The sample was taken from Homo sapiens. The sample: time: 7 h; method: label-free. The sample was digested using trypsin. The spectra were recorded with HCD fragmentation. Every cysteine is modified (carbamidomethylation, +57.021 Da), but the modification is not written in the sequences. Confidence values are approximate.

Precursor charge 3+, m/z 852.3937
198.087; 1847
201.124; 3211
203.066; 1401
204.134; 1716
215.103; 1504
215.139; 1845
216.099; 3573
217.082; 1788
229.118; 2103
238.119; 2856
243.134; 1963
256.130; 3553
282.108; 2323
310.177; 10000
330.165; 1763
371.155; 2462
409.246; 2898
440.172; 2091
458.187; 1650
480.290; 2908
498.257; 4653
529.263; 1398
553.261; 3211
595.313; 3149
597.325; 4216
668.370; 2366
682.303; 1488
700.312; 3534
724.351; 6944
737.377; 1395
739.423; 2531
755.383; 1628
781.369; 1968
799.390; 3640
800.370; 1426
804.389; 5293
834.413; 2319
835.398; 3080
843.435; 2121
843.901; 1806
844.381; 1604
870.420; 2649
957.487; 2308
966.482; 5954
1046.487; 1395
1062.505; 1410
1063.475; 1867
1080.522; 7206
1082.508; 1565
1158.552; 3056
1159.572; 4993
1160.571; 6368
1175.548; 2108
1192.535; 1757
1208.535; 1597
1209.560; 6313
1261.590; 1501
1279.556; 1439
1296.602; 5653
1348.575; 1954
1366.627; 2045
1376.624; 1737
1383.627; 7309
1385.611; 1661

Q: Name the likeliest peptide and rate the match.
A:
* DSPASLEVASSQSSENLEEDAVYK - 99%

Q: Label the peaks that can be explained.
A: 310.177 [y2], 1383.627 [y12], 1080.522 [y9], 724.351 [y6], 1209.560 [y10], 966.482 [y8], 1296.602 [y11], 498.257 [internal PASLE], 597.325 [internal PASLEV], 799.390 [b8], 216.099 [internal SQ], 256.130 [internal SPA], 700.312 [b7], 201.124 [internal SL], 553.261 [b6-H2O], 595.313 [y5], 835.398 [y7-H2O], 480.290 [y4], 409.246 [y3], 238.119 [internal SPA-H2O], 870.420 [b9], 371.155 [b4], 282.108 [b3-H2O], 229.118 [internal EV], 440.172 [b5-H2O], 1366.627 [y12-NH3], 781.369 [b8-H2O], 243.134 [internal LE], 1063.475 [y9-NH3], 198.087 [internal SQ-H2O], 215.139 [internal LE-CO], 217.082 [internal SE], 330.165 [internal SLE], 1192.535 [y10-NH3], 458.187 [b5], 682.303 [b7-H2O], 1279.556 [y11-NH3], 1062.505 [y9-H2O], 203.066 [b2]

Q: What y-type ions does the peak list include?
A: y2, y3, y4, y5, y6, y8, y9, y10, y11 and y12.

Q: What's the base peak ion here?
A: The m/z 310.177 peak is y2, meaning the last 2 residues (YK), charge 1+.